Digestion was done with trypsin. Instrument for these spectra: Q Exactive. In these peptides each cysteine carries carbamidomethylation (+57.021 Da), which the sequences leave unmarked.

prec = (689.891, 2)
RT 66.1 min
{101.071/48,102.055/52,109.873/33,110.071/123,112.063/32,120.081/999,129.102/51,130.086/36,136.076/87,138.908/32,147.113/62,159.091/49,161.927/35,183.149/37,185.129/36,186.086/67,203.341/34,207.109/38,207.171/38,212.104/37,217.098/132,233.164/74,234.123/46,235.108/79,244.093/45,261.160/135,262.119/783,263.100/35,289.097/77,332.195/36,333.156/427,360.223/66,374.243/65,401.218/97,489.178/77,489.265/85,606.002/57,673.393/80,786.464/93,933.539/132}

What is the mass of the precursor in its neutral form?
The value is 1377.767 Da, the product of (m/z − 1.00728) and 2.

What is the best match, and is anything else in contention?
FNAIFLLAENVK (99%)

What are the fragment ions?
102.055: Imm-E | 120.081: Imm-F | 129.102: y1-H2O | 130.086: y1-NH3 | 147.113: y1 | 185.129: internal-AI | 186.086: internal-NA | 233.164: internal-IF-CO | 234.123: a2 | 244.093: internal-EN | 261.160: internal-IF | 262.119: b2 | 332.195: internal-AIF | 333.156: b3 | 360.223: y3 | 374.243: internal-IFL | 489.265: y4 | 673.393: y6 | 786.464: y7 | 933.539: y8

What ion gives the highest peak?
For m/z 120.081, the assignment is Imm-F: the immonium ion of phenylalanine.

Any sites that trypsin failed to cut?
None were missed.

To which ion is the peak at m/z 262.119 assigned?
The peak at m/z 262.119 belongs to b2, i.e. the first 2 residues (FN), charge 1+.